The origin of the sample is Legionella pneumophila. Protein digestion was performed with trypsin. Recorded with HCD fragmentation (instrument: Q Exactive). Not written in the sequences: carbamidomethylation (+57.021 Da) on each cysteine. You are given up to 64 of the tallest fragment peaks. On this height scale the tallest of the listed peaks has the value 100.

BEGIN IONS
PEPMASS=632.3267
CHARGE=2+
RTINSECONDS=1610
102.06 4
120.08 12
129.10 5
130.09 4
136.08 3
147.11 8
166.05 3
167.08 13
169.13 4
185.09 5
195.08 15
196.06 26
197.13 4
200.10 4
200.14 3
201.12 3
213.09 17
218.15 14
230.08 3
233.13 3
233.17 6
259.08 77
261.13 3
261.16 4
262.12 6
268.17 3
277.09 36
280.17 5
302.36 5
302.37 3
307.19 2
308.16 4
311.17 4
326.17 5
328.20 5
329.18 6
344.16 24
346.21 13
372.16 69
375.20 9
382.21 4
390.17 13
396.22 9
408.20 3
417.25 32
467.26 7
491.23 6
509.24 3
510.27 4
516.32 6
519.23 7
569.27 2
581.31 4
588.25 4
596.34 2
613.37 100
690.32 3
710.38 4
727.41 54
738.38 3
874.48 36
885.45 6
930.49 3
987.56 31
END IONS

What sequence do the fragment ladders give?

The precursor's neutral mass is 1262.639 Da, given m/z 632.3267 and charge 2+.

The y ions, taken from the C-terminus, build up from water plus a proton (19.018):
y1 147.11: +128.09 = K
y2 218.15: +71.04 = A
y3 346.21: +128.06 = Q
y4 417.25: +71.04 = A
y5 516.32: +99.07 = V
y6 613.37: +97.05 = P
y7 727.41: +114.04 = N
y8 874.48: +147.07 = F
y9 987.56: +113.08 = L/I
Delta (MH+ - last y): 276.09 = perhaps E + M(+15.99) (order unknown)

b fragments, read from the N-terminus, starting with one proton (1.007):
b2 277.09: +276.08 = perhaps E + M(+15.99) (order unknown)
b3 390.17: +113.08 = L/I

So far the sequence reads <276.08>LFNPVAQAK, with masses in place of the unread parts. L stands for leucine or isoleucine, which have the same mass.

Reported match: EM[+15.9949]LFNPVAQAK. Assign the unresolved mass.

Gap 276.08 -> EM[+15.9949] (276.078)
The whole peptide comes to 1262.633 Da, against 1262.639 measured.

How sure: confident, 99%
Annotation:
147.11	y1 +K
218.15	y2 +A
346.21	y3 +Q
417.25	y4 +A
516.32	y5 +V
613.37	y6 +P
307.19	y6 2+
727.41	y7 +N
874.48	y8 +F
987.56	y9 +L
277.09	b2 +EM[+15.9949]
390.17	b3 +L
129.10	y1-H2O
130.09	y1-NH3
200.14	y2-H2O
201.12	y2-NH3
328.20	y3-H2O
329.18	y3-NH3
596.34	y6-NH3
710.38	y7-NH3
213.09	b2-CH4SO
259.08	b2-H2O
326.17	b3-CH4SO
372.16	b3-H2O
519.23	b4-H2O
102.06	a1
169.13	int(PV-CO)
197.13	int(PV)
200.10	int(AQ)
233.13	int(M[+15.9949]L-CO)
233.17	int(LF-CO)
261.13	int(M[+15.9949]L)
261.16	int(LF)
262.12	int(FN)
268.17	int(PVA)
311.17	int(NPV)
375.20	int(LFN)
382.21	int(NPVA)
396.22	int(PVAQ)
408.20	int(M[+15.9949]LF)
467.26	int(PVAQA)
120.08	immonium F